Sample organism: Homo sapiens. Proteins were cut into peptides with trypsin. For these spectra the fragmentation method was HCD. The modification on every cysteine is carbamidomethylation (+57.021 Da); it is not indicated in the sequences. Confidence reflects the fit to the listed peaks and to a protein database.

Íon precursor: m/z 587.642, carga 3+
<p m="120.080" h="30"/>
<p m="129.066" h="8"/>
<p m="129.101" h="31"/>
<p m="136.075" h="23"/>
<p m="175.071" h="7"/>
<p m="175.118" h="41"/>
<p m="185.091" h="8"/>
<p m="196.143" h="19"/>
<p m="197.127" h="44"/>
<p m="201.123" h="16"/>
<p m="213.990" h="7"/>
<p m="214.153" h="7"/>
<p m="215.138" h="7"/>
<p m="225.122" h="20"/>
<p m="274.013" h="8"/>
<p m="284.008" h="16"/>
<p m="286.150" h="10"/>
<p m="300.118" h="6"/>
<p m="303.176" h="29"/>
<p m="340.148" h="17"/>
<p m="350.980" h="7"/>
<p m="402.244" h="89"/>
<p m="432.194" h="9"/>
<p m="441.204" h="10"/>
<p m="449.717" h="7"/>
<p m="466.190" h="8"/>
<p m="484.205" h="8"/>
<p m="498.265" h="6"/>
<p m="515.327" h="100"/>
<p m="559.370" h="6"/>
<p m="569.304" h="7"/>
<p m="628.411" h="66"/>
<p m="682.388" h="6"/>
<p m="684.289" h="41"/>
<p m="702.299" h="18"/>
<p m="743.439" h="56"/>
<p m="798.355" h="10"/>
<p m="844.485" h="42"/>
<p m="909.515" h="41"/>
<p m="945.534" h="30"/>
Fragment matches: y4 = 515.327 | y3 = 402.244 | y5 = 628.411 | y6 = 743.439 | internal LT-18 = 197.127 | y7 = 844.485 | y1 = 175.118 | b7-18 = 684.289 | y8 = 945.534 | y2 = 303.176 | b2-17 = 225.122 | b7 = 702.299 | b3-17 = 340.148 | y2-17 = 286.150 | b8-17 = 798.355 | b5-17 = 484.205 | a2 = 214.153 | internal LT = 215.138
Match: QIDSGSNLTTDLIVQR with an M+1 precursor
Assignment confidence: very likely, 90%
Close rivals: none found
Formula: C73H126N22O28 | Share of listed intensity explained: 69% | Backbone bonds with an ion: 9 of 15 | Source protein: Ethanolamine-phosphate cytidylyltransferase (PCYT2, Q99447) | Position in protein: 333-348 | Neutral mass: 1759.904 Da (M+1 peak)